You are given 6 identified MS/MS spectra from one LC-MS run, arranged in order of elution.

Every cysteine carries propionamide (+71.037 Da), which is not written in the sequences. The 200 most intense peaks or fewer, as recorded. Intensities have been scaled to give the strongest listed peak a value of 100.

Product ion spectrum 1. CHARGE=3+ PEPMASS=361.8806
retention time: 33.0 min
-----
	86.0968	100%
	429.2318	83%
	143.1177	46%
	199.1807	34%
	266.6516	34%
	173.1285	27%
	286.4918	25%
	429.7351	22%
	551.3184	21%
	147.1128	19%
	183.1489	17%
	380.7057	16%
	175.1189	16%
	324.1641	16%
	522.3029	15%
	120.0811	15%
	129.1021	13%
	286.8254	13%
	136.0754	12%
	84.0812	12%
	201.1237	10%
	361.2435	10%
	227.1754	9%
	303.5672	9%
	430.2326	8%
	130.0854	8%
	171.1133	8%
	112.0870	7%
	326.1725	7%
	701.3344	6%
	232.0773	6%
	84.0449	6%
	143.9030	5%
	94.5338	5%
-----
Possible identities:
1. LLPLDSGGRR, 0.99
Mods: none
Mass error: +0.3 ppm
Matched intensity: 59%
Source protein: Marginal zone B- and B1-cell-specific protein (MZB1, A5PJ93)
Residues: 71-80
Stretches of unproven order: S6-R9
Ion assignments: 86.0968 L/I immonium; 112.0870 R-NH3 immonium; 175.1189 y(1); 199.1807 a(2); 227.1754 b(2); 266.6516 y(5)^2+; 286.4918 y(8)^3+; 286.8254 y(8)^3+ isotope; 324.1641 y(6)^2+; 326.1725 internal PLD; 380.7057 y(7)^2+; 429.2318 y(8)^2+; 429.7351 y(8)^2+ isotope; 430.2326 y(8)^2+ 2nd isotope

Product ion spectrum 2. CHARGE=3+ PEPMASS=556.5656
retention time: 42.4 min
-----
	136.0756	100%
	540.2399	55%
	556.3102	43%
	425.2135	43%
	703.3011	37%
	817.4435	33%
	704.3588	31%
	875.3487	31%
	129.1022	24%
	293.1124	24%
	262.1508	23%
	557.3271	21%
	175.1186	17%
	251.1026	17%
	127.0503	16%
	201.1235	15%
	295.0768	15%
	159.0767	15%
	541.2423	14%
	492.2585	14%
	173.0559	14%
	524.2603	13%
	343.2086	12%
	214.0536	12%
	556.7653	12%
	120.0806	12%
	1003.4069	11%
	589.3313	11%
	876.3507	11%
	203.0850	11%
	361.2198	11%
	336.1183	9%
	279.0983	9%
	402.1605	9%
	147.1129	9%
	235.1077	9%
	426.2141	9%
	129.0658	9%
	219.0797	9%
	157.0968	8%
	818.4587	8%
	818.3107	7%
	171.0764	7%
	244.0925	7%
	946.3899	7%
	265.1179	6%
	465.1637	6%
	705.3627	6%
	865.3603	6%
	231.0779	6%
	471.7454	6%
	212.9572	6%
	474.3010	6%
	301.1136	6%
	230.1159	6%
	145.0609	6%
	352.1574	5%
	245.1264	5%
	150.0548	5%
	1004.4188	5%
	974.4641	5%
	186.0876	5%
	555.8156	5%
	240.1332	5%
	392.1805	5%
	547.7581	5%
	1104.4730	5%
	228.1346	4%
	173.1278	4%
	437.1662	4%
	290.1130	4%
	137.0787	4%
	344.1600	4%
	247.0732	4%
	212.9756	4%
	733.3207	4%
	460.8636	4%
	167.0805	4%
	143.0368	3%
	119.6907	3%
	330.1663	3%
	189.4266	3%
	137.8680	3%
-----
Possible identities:
1. GDYEVTGAGDYDYSR, 0.99
Mods: none
Mass error: +0.2 ppm
Matched intensity: 54%
Source protein: Angiotensin-converting enzyme 2 (ACE2, Q58DD0)
Residues: 204-218
Stretches of unproven order: G1-D2, G9-D10
Ion assignments: 129.0658 internal GA; 136.0756 Y immonium; 137.0787 Y immonium isotope; 145.0609 a(2); 159.0767 internal TG; 173.0559 b(2); 173.1278 internal VT-CO; 175.1186 y(1); 186.0876 internal GAG; 201.1235 internal VT; 244.0925 internal AGD; 245.1264 y(2)-NH3; 251.1026 internal YS; 262.1508 y(2); 265.1179 internal YE-CO; 279.0983 internal DY; 293.1124 internal YE; 301.1136 internal GAGD; 330.1663 internal EVT; 336.1183 b(3); 352.1574 y(5)^2+; 392.1805 internal YEV; 425.2135 y(3); 426.2141 y(3) isotope; 437.1662 a(4); 465.1637 b(4); 540.2399 y(4); 541.2423 y(4) isotope; 703.3011 y(5); 875.3487 y(7); 876.3507 y(7) isotope; 946.3899 y(8); 1003.4069 y(9); 1004.4188 y(9) isotope; 1104.4730 y(10)
Apparently also in the isolation window: M(ox)M(ox)LDDIVSR (2+), giving 295.0768 b(2); 361.2198 y(3); 474.3010 y(4); 589.3313 y(5); 704.3588 y(6); 817.4435 y(7)

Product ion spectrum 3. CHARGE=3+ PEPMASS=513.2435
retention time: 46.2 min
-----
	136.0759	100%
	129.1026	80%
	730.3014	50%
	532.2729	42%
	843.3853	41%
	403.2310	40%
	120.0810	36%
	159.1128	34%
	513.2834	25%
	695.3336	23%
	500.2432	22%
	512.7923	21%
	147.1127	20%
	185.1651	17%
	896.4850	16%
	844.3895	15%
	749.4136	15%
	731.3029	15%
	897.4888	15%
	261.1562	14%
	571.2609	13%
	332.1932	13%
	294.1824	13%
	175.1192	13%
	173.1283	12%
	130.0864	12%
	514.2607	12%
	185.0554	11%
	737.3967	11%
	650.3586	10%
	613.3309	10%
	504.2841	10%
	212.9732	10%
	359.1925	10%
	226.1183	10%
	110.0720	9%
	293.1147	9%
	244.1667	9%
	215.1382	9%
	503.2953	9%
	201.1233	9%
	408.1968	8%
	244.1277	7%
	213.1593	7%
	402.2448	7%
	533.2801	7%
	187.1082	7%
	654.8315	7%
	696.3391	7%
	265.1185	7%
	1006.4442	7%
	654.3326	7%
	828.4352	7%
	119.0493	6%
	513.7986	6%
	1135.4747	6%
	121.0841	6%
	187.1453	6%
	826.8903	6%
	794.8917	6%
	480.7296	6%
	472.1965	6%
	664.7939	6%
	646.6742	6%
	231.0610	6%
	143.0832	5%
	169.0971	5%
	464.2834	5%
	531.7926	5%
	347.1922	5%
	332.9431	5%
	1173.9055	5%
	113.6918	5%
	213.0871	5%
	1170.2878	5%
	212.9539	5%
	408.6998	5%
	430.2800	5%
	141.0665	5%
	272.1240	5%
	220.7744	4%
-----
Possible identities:
1. DDVREDLYEAANK, 0.99
Mods: none
Mass error: +2.0 ppm
Matched intensity: 52%
Source protein: Prostaglandin E synthase 2 (PTGES2, Q66LN0)
Residues: 298-310
Stretches of unproven order: V3-D6
Ion assignments: 129.1026 y(1)-H2O; 130.0864 y(1)-NH3; 136.0759 Y immonium; 143.0832 internal AA; 147.1127 y(1); 231.0610 b(2); 244.1277 y(2)-NH3; 261.1562 y(2); 265.1185 internal YE-CO; 272.1240 internal EAA; 293.1147 internal YE; 332.1932 y(3); 403.2310 y(4); 500.2432 internal DVRE; 514.2607 internal REDL; 532.2729 y(5); 533.2801 y(5) isotope; 654.3326 y(11)^2+; 654.8315 y(11)^2+ isotope; 695.3336 y(6); 696.3391 y(6) isotope; 730.3014 b(6); 731.3029 b(6) isotope; 843.3853 b(7); 844.3895 b(7) isotope; 1006.4442 b(8)

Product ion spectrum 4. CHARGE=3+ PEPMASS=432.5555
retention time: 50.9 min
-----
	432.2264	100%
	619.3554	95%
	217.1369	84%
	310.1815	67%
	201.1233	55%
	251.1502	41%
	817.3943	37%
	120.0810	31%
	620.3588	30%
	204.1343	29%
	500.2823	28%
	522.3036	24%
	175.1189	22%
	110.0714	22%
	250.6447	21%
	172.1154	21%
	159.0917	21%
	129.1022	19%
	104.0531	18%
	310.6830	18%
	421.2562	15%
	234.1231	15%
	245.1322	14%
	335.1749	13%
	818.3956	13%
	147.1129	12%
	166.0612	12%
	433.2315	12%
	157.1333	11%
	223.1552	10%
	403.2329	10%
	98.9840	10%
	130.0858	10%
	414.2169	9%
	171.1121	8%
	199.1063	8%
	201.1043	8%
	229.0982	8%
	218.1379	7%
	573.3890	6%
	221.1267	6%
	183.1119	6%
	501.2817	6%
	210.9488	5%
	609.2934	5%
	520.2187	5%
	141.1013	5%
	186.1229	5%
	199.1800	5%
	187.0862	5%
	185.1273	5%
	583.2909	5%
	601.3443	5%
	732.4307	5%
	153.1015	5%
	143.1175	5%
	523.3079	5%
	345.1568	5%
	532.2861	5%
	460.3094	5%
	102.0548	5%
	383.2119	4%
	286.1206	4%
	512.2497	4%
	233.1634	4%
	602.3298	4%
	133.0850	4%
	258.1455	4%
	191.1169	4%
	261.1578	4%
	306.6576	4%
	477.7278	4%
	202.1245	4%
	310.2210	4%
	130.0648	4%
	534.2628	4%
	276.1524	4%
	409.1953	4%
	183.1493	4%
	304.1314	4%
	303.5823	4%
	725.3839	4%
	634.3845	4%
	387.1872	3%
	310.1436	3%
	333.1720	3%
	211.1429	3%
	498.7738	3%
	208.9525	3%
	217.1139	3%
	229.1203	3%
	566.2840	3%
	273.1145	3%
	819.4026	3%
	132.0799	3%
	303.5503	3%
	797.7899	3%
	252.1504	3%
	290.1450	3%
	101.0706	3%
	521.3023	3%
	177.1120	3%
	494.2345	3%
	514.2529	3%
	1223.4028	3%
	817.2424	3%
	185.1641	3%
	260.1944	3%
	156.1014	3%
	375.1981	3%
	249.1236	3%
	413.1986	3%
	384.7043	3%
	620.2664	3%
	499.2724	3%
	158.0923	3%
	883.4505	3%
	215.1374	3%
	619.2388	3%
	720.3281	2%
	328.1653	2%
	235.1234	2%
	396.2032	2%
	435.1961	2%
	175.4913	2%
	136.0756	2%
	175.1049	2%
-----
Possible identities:
1. DLLHPSLDEEK, 0.99
Mods: none
Mass error: +3.2 ppm
Matched intensity: 17%
Stretches of unproven order: D1-L2, S6-L7, D8-E9
Ion assignments: 102.0548 E immonium; 110.0714 H immonium; 129.1022 y(1)-H2O; 130.0648 y(2)-NH3^2+; 130.0858 y(1)-NH3; 147.1129 y(1); 201.1233 a(2); 202.1245 a(2) isotope; 229.1203 b(2); 258.1455 y(2)-H2O; 276.1524 y(2); 387.1872 y(3)-H2O; 409.1953 y(7)^2+; 477.7278 y(8)^2+; 520.2187 y(4); 534.2628 y(9)^2+; 720.3281 y(6); 817.3943 y(7); 818.3956 y(7) isotope; 819.4026 y(7) 2nd isotope

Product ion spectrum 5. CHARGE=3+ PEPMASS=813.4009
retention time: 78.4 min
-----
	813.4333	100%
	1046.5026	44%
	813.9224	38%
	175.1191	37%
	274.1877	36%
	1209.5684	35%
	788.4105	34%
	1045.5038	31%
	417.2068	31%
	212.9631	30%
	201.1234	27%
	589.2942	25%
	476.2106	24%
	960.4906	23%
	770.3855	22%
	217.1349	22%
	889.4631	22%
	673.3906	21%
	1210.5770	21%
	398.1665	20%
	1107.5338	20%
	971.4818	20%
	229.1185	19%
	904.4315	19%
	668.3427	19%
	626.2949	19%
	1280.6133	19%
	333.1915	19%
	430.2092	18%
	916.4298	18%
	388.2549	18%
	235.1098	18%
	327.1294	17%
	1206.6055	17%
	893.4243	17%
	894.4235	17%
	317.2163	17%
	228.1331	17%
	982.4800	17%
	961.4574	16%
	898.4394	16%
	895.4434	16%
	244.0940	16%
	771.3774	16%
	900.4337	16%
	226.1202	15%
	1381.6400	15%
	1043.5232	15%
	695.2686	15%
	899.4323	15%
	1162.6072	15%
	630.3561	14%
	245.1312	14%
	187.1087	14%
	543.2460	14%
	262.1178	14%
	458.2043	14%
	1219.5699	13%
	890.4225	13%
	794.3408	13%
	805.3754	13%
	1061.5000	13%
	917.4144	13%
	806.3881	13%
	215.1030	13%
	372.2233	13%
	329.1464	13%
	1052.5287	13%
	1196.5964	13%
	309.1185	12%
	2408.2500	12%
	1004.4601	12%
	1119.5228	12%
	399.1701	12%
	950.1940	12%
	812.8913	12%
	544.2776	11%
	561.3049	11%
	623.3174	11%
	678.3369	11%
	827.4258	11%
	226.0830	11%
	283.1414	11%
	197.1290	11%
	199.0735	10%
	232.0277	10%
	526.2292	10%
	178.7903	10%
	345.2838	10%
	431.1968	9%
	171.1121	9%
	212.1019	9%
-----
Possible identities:
1. FGGVDIPNSPFTVM(ox)ATDGEVAAVK, 0.90
Mods: oxidation on M14
Mass error: -1.1 ppm
Matched intensity: 19%
Source protein: Filamin B (FLNB, E1BKX7)
Residues: 1721-1744
Stretches of unproven order: F1-G3, V4-D5, P7-T12, G18-V20, A22-K24
Ion assignments: 262.1178 b(3); 317.2163 y(3); 388.2549 y(4); 458.2043 b(5)-H2O; 476.2106 b(5); 561.3049 a(6); 589.2942 b(6); 668.3427 b(7)-H2O; 673.3906 y(7); 771.3774 y(8)-NH3; 788.4105 y(8); 889.4631 y(9); 916.4298 y(18)-H2O^2+; 960.4906 y(10); 1107.5338 y(11); 1206.6055 y(12)
Apparently also in the isolation window: ENTAYFQFFSDVR (2+), giving 175.1191 y(1); 244.0940 b(2); 274.1877 y(2); 623.3174 y(5); 770.3855 y(6); 898.4394 y(7); 1045.5038 y(8)

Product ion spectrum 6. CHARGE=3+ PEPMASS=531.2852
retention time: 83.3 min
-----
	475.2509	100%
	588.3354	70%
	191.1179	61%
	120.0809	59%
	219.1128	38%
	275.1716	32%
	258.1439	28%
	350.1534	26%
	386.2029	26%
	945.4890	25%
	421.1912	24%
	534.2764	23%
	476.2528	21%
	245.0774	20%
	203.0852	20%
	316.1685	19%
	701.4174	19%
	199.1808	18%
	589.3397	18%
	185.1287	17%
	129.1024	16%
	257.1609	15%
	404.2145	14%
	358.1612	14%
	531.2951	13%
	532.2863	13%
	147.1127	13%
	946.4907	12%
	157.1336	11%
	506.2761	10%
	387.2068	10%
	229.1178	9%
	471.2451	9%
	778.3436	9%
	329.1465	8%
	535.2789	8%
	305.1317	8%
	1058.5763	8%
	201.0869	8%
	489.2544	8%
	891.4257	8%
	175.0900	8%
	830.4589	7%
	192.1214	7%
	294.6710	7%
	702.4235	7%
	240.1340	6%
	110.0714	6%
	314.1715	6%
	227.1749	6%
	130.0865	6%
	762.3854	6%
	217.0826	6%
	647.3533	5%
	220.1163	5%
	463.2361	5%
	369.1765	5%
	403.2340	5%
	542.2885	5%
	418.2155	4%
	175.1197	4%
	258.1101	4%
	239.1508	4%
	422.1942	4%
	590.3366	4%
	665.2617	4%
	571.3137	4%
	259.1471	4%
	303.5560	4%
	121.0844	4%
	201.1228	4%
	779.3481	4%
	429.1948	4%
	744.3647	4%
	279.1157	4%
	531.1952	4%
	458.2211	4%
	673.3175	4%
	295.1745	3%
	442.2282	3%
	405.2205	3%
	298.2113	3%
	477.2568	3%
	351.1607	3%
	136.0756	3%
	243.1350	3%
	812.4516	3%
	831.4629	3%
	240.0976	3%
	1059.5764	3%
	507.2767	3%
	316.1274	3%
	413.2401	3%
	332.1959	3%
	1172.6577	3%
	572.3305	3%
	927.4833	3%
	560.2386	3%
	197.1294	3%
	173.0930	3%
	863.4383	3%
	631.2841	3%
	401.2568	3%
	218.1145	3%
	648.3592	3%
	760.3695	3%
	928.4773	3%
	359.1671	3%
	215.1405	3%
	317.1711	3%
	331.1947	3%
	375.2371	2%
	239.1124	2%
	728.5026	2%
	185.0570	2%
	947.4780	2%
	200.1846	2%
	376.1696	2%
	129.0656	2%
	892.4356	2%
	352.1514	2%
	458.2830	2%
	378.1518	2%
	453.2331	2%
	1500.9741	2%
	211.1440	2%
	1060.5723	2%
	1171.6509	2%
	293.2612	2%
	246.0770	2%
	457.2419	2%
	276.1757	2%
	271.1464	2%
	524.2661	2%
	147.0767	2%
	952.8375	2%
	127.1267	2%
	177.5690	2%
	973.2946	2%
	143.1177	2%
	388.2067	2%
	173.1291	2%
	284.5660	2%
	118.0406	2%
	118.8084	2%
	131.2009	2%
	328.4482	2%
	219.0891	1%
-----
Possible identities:
1. AFMALIDELIAEQK, 0.99
Mods: none
Mass error: +0.7 ppm
Matched intensity: 82%
Source protein: Cytochrome P450 2D14 (CYP2D14, Q01361)
Residues: 249-262
Stretches of unproven order: A1-F2
Ion assignments: 120.0809 F immonium; 121.0844 F immonium isotope; 129.1024 y(1)-H2O; 130.0865 y(1)-NH3; 147.1127 y(1); 157.1336 internal AL-CO; 173.0930 internal AE-CO; 175.0900 internal MA-CO; 185.1287 internal AL; 191.1179 a(2); 192.1214 a(2) isotope; 199.1808 internal LI-CO; 200.1846 internal LI-CO isotope; 201.0869 internal AE; 201.1228 internal ID-CO; 203.0852 internal MA; 215.1405 internal EL-CO; 217.0826 internal DE-CO; 219.1128 b(2); 220.1163 b(2) isotope; 227.1749 internal LI; 229.1178 internal ID; 240.0976 internal EQ-H2O; 243.1350 internal EL; 245.0774 internal DE; 257.1609 y(2)-H2O; 258.1101 internal EQ; 258.1439 y(2)-NH3; 259.1471 y(2)-NH3 isotope; 275.1716 y(2); 276.1757 y(2) isotope; 279.1157 internal FM; 294.6710 y(5)^2+; 295.1745 y(5)^2+ isotope; 298.2113 internal ALI; 314.1715 internal IAE; 316.1685 internal MAL; 317.1711 internal MAL isotope; 329.1465 internal AEQ; 350.1534 b(3); 358.1612 internal IDE; 359.1671 internal IDE isotope; 386.2029 y(3)-H2O; 387.2068 y(3)-H2O isotope; 388.2067 y(3)-H2O 2nd isotope; 404.2145 y(3); 405.2205 y(3) isotope; 413.2401 internal ALID; 421.1912 b(4); 422.1942 b(4) isotope; 442.2282 internal IAEQ; 457.2419 y(4)-H2O; 458.2211 y(4)-NH3; 463.2361 internal FMAL; 471.2451 internal LIDE; 475.2509 y(4); 476.2528 y(4) isotope; 477.2568 y(4) 2nd isotope; 506.2761 a(5); 507.2767 a(5) isotope; 534.2764 b(5); 535.2789 b(5) isotope; 571.3137 y(5)-NH3; 588.3354 y(5); 589.3397 y(5) isotope; 647.3533 b(6); 648.3592 b(6) isotope; 701.4174 y(6); 702.4235 y(6) isotope; 762.3854 b(7); 812.4516 y(7)-H2O; 830.4589 y(7); 831.4629 y(7) isotope; 863.4383 a(8); 891.4257 b(8); 892.4356 b(8) isotope; 927.4833 y(8)-H2O; 945.4890 y(8); 946.4907 y(8) isotope; 1058.5763 y(9); 1059.5764 y(9) isotope; 1060.5723 y(9) 2nd isotope; 1171.6509 y(10); 1172.6577 y(10) isotope

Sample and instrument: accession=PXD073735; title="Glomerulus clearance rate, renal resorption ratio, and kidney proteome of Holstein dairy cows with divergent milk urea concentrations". The sample was sourced from Bos taurus. Sample conditions: strain: German Holstein; material: kidney cortex and medulla; medium: total mixed ration, 15% crude protein. Cleavage enzyme: trypsin. Note that the instrument was Q Exactive HF.